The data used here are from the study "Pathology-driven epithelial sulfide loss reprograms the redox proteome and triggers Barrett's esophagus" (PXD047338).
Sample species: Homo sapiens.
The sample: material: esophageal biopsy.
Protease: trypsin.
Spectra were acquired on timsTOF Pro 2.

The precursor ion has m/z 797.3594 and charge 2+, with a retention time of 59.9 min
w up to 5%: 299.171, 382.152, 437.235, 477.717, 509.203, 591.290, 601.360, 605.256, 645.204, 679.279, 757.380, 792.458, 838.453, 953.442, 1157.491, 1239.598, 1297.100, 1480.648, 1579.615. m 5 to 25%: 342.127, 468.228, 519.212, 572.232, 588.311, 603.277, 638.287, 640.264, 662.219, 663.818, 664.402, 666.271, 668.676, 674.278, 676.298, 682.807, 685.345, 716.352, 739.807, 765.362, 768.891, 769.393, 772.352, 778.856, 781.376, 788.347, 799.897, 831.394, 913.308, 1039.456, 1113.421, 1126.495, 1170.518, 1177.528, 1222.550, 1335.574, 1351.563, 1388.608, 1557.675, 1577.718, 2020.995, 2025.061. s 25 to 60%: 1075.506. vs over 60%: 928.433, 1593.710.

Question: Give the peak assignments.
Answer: 342.127 internal PDE, 519.212 b4, 638.287 a5, 666.271 b5, 676.298 y11++, 716.352 y6, 765.362 parent-CH4SO++, 788.347 parent-H2O++, 831.394 y7, 928.433 y8, 1075.506 y9, 1222.550 y10, 1351.563 y11, 1480.648 y12, 1593.710 parent

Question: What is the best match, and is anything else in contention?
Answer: LEEM(+15.99)FPDEVDTPR - very high

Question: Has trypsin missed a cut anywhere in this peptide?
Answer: None.